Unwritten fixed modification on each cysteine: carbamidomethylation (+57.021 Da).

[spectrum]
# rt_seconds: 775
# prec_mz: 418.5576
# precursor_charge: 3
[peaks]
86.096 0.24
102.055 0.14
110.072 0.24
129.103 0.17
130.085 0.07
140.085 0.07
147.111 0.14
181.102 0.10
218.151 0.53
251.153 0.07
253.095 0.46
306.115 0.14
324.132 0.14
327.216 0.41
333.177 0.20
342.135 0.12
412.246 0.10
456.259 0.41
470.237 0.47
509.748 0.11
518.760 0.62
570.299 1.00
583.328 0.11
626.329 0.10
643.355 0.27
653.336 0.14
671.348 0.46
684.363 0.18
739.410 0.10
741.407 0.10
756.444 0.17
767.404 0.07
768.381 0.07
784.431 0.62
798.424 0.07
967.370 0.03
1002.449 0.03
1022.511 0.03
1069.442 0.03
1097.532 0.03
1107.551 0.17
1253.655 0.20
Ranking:
1. RGLENTLHDAK (firm, 99%)
Mods: none; Matched intensity: 87%; Bond coverage: 8 of 10; Protein: Phakinin (BFSP2, Q28177); Protein positions: 343-353; Organism: Bos taurus
Matched peaks: immonium L/I 86.096; immonium E 102.055; immonium H 110.072; y1-H2O 129.103; y1-NH3 130.085; y1 147.111; y2 218.151; internal LH 251.153; internal HD 253.095; internal HDA 324.132; b3 327.216; y3 333.177; b4 456.259; y4 470.237; b9-H2O^2+ 509.748; b9^2+ 518.760; b5 570.299; y5 583.328; a6 643.355; b6-H2O 653.336; b6 671.348; y6 684.363; b7-NH3 767.404; b7 784.431; y7 798.424; y9-H2O 1022.511; b10 1107.551; precursor 1253.655

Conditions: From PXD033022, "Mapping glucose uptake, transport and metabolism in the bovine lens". The sample was obtained from Bos taurus. The proteins had been digested by trypsin. Instrument = TripleTOF 5600.